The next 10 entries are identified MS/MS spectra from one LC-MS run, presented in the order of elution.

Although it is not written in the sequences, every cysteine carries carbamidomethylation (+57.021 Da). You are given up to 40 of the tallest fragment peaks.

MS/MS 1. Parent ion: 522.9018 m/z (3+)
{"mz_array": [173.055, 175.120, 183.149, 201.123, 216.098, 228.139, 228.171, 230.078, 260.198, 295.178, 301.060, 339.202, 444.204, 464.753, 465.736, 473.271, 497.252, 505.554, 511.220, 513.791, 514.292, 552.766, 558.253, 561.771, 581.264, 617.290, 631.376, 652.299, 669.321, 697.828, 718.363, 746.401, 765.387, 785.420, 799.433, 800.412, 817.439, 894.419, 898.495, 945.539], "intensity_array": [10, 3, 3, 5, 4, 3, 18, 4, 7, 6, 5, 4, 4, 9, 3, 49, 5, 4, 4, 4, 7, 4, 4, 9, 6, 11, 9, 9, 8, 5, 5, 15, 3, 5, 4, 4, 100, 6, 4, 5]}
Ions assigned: 444.204 y_3, 581.264 y_4, 652.299 y_5, 765.387 y_6, 894.419 y_7, 497.252 y_8^2+, 561.771 y_9^2+, 669.321 y_11^2+, 697.828 y_12^2+, 173.055 b_2, 230.078 b_3, 552.766 y_9-H2O^2+, 617.290 y_10-NH3^2+
Assignment: DGGSQEVEIAHCHK
Match probability: 99%
Competing matches: none
Precursor error: -3.6 ppm | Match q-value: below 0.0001 | Observed mass: 1565.684 Da | Residues whose order the peaks leave open: D1-G2, S4-Q5, C12-K14
Probable co-eluting peptide: VKADTNGVIK [z=2] - 228.171 b_2, 260.198 y_2, 631.376 y_6, 785.420 b_8, 817.439 y_8, 945.539 y_9

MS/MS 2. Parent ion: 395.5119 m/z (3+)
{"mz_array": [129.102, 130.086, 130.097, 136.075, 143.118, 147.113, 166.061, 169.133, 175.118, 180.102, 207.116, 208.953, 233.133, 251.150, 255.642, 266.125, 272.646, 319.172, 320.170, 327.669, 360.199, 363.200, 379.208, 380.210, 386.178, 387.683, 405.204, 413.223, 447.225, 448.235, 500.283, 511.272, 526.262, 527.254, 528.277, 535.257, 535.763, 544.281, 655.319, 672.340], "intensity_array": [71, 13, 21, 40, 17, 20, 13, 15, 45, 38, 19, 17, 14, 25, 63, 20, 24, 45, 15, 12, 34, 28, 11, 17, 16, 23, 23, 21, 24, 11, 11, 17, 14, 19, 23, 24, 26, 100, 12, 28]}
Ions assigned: 175.118 y_1, 413.223 y_3, 207.116 y_3^2+, 255.642 y_4^2+
Assignment: AGFHM(+15.99)DPHTR
Match probability: 90%
Competing matches: none
Precursor error: -4.6 ppm | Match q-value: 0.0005 | Observed mass: 1183.514 Da | Residues whose order the peaks leave open: A1-D6, H8-T9
Probable co-eluting peptide: IM(+15.99)IHQPSGGAR [z=3] - 360.199 y_4, 511.272 b_4, 544.281 y_6, 672.340 y_7

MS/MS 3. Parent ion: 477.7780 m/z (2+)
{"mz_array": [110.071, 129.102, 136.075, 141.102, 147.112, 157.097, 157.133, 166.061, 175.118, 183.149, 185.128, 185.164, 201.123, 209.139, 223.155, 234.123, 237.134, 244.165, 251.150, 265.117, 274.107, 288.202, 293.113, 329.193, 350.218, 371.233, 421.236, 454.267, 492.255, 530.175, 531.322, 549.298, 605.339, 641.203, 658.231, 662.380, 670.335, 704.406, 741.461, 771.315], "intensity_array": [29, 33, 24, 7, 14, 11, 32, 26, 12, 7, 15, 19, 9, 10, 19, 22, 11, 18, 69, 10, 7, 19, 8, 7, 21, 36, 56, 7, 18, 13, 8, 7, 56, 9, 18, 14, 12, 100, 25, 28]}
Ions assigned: 175.118 y_1, 329.193 y_3, 492.255 y_4, 605.339 y_5, 704.406 y_6, 421.236 y_7^2+, 251.150 b_2, 350.218 b_3, 223.155 a_2, 209.139 internal HV-CO, 237.134 internal HV, 110.071 Imm-H, 136.075 Imm-Y
Assignment: LHVLYGPR
Match probability: 99%
Competing matches: none
Precursor error: -3.4 ppm | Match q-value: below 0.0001 | Protein match: Intercellular adhesion molecule 1 (ICAM1, Q9ERF7) | Organism: Cricetulus griseus | Observed mass: 953.541 Da | Residues whose order the peaks leave open: G6-P7

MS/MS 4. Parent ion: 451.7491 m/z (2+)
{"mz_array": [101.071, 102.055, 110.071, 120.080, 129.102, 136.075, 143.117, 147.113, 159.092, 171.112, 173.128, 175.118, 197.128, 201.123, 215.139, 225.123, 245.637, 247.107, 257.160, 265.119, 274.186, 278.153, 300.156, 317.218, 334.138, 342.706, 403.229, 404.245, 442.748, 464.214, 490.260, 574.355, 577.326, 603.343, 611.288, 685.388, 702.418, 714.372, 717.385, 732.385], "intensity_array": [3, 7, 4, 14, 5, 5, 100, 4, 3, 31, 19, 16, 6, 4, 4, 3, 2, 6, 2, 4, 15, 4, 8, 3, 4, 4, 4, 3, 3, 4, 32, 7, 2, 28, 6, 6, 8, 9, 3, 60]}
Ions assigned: 175.118 y_1, 274.186 y_2, 403.229 y_3, 490.260 y_4, 245.637 y_4^2+, 603.343 y_5, 732.385 y_6, 171.112 b_2, 300.156 b_3, 257.160 y_2-NH3, 714.372 y_6-H2O, 143.117 a_2, 442.748 p-H2O^2+, 173.128 internal LS-CO, 201.123 internal LS, 102.055 Imm-E
Assignment: GIELSEVR
Match probability: 99%
Competing matches: none
Precursor error: -3.6 ppm | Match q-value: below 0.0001 | Observed mass: 901.484 Da | Residues whose order the peaks leave open: G1-I2

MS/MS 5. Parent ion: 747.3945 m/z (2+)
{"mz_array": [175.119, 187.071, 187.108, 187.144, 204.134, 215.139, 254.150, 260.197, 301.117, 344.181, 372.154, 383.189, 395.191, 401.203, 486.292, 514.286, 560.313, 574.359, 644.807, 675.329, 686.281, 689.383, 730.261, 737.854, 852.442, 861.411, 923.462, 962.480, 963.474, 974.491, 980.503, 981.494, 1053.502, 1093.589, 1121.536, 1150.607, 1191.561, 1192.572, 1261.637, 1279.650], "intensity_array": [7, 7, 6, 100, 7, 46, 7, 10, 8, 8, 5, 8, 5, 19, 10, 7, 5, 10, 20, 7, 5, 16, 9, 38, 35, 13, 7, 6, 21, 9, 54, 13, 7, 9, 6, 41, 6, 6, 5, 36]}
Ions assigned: 260.197 y_2, 574.359 y_5, 689.383 y_6, 852.442 y_7, 980.503 y_8, 1093.589 y_9, 1150.607 y_10, 1279.650 y_11, 215.139 b_2, 344.181 b_3, 401.203 b_4, 514.286 b_5, 963.474 y_8-NH3, 1261.637 y_11-H2O, 383.189 b_4-H2O, 187.144 a_2, 486.292 a_5, 187.071 internal EG
Assignment: TLEGIQYDNSILK
Match probability: 99%
Competing matches: none
Precursor error: -1.9 ppm | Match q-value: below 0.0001 | Protein match: IKBKB interacting protein (Ikbip, G3I2N0) | Organism: Cricetulus griseus | Observed mass: 1492.774 Da | Residues whose order the peaks leave open: T1-L2, N9-I11, L12-K13

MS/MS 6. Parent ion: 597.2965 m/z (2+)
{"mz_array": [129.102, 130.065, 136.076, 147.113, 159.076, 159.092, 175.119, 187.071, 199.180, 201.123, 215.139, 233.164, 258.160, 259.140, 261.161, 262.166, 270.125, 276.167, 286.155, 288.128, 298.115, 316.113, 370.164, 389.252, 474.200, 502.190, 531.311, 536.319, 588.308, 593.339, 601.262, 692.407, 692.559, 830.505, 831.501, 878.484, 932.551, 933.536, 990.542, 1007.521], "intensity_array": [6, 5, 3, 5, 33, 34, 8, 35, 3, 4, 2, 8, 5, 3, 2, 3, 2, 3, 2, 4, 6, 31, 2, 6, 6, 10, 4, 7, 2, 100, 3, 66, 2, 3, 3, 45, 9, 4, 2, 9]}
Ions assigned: 175.119 y_1, 276.167 y_2, 389.252 y_3, 536.319 y_4, 593.339 y_5, 692.407 y_6, 878.484 y_7, 1007.521 y_8, 187.071 b_2, 316.113 b_3, 502.190 b_4, 601.262 b_5, 258.160 y_2-H2O, 259.140 y_2-NH3, 159.076 a_2, 474.200 a_4, 215.139 internal IT, 233.164 internal FI-CO, 261.161 internal FI, 286.155 internal WV, 159.092 Imm-W
Assignment: DAEWVGFITR
Match probability: 99%
Competing matches: none
Precursor error: -7.7 ppm | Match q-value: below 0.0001 | Protein match: Acid ceramidase (Asah1, A0A9J7EZ11) | Organism: Cricetulus griseus | Observed mass: 1192.578 Da | Residues whose order the peaks leave open: D1-A2

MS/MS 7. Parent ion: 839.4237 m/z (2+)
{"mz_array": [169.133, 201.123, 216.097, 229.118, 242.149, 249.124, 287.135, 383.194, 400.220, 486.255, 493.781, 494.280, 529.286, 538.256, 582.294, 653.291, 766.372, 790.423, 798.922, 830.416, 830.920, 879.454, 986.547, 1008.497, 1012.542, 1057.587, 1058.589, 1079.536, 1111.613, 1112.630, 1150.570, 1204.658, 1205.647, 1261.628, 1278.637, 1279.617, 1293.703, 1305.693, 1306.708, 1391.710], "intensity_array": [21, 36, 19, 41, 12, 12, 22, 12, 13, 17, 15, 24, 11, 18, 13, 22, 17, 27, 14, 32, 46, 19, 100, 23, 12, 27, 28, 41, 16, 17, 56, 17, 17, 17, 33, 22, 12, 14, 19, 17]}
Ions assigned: 538.256 y_4, 653.291 y_5, 766.372 y_6, 879.454 y_7, 1008.497 y_8, 1079.536 y_9, 1150.570 y_10, 1278.637 y_11, 1391.710 y_12, 216.097 b_2, 287.135 b_3, 400.220 b_4, 383.194 b_4-NH3, 582.294 b_6-NH3, 830.416 p-H2O^2+, 830.920 p-NH3^2+, 242.149 internal LQ
Assignment: QSALQAAELIDSEFR
Match probability: 99%
Competing matches: none
Precursor error: -2.5 ppm | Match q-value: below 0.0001 | Observed mass: 1676.833 Da | Residues whose order the peaks leave open: Q1-S2, S12-R15
Probable co-eluting peptide: VETGVLKPGMVVTFAPVNVTTEVK [z=3] - 229.118 b_2, 486.255 b_5, 986.547 y_9, 1012.542 b_10, 1057.587 y_10, 1111.613 b_11, 1204.658 y_11

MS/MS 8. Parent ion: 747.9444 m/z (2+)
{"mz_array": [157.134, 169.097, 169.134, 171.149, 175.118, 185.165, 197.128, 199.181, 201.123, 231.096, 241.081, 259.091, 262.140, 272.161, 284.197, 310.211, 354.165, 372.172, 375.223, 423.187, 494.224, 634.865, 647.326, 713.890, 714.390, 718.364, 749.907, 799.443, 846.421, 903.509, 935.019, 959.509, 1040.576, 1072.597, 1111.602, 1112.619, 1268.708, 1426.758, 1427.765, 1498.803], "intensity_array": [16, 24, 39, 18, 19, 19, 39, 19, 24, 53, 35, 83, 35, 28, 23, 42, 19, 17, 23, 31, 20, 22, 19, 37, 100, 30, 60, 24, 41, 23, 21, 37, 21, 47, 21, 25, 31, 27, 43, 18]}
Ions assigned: 175.118 y_1, 647.326 y_5, 718.364 y_6, 846.421 y_7, 959.509 y_8, 1072.597 y_9, 1268.708 y_11, 634.865 y_11^2+, 199.181 a_2, 310.211 internal LPV
Assignment: LLPVLIQAAQLCR
Match probability: 99%
Competing matches: none
Precursor error: -0.6 ppm | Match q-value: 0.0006 | Observed mass: 1493.874 Da | Residues whose order the peaks leave open: P3-V4, A9-C12
Probable co-eluting peptide: EELSALVAPAFAHTSQVLIDK [z=3] - 259.091 b_2, 262.140 y_2, 372.172 b_3, 375.223 y_3, 903.509 y_8, 1040.576 y_9, 1111.602 y_10, 1426.758 y_13

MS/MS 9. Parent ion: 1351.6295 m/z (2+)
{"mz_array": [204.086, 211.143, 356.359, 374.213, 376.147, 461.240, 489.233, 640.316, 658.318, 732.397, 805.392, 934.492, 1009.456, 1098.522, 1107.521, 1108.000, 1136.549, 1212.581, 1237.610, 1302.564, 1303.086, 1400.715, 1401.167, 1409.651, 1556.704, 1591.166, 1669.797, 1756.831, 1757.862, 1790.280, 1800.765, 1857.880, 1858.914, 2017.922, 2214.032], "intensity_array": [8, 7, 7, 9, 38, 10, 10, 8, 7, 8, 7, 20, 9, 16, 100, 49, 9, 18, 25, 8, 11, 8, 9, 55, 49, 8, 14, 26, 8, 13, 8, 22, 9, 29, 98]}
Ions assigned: 374.213 y_3, 732.397 y_7, 934.492 y_9, 1136.549 y_11, 1237.610 y_12, 1409.651 y_14, 1556.704 y_15, 1669.797 y_16, 1756.831 y_17, 1857.880 y_18, 2017.922 y_19, 1009.456 y_19^2+, 2214.032 y_21, 1107.521 y_21^2+, 1212.581 y_23^2+, 376.147 b_3, 489.233 b_4, 1098.522 y_21-H2O^2+, 461.240 a_4, 211.143 internal PI, 658.318 internal PVCTSL
Assignment: YDPIPVCTSLFGDTSDTTSTGLAQR
Match probability: 99%
Competing matches: none
Precursor error: -3.6 ppm | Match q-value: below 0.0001 | Protein match: Proteasome (prosome, macropain) assembly chaperone 4 (Psmg4, G3GZ09) | Organism: Cricetulus griseus | Observed mass: 2701.244 Da | Residues whose order the peaks leave open: Y1-D2, P5-V6, G12-D13, S15-D16, S19-L22, A23-R25

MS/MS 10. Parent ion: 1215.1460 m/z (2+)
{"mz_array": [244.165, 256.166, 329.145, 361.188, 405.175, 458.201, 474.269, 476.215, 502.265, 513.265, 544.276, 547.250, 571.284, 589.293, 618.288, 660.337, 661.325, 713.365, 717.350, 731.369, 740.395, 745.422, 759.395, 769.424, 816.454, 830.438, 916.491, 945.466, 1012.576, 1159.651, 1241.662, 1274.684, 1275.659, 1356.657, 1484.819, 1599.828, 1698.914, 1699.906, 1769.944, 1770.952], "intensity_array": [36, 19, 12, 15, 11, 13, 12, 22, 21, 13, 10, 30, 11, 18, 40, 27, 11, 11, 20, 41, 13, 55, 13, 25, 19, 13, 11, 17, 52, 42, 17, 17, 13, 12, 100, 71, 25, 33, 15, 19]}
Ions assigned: 244.165 y_2, 745.422 y_7, 816.454 y_8, 1012.576 y_10, 1159.651 y_11, 1274.684 y_12, 1484.819 y_14, 1599.828 y_15, 1698.914 y_16, 1769.944 y_17, 256.166 b_3, 474.269 b_5, 589.293 b_6, 660.337 b_7, 731.369 b_8, 830.438 b_9, 945.466 b_10, 571.284 b_6-H2O, 713.365 b_8-H2O, 329.145 internal ADAA, 361.188 internal AAFA, 405.175 internal AFAD, 502.265 internal PAYAV, 1699.906 y_16 iso1, 1770.952 y_17 iso1
Assignment: IAAFADAAVDPIDFPVAPAYAVPK
Match probability: 90%
Competing matches: none
Precursor error: +3.9 ppm | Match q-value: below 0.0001 | Protein match: Acetyl-CoA acetyltransferase, mitochondrial (Acat1, G3I0C8) | Organism: Cricetulus griseus | Observed mass: 2428.277 Da | Residues whose order the peaks leave open: I1-A3, F4-A5, P11-I12, P15-V16, P18-V22, P23-K24

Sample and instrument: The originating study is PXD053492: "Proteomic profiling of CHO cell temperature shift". Organism(s): Cricetulus griseus. Sample conditions: strain: CHO-K1 (monoclonal antibody producing); material: cells; medium: SFM-II; treatment: temperature shift to 31 °C. Digestion was done with trypsin. The instrument was Orbitrap Eclipse, and the fragmentation method was HCD.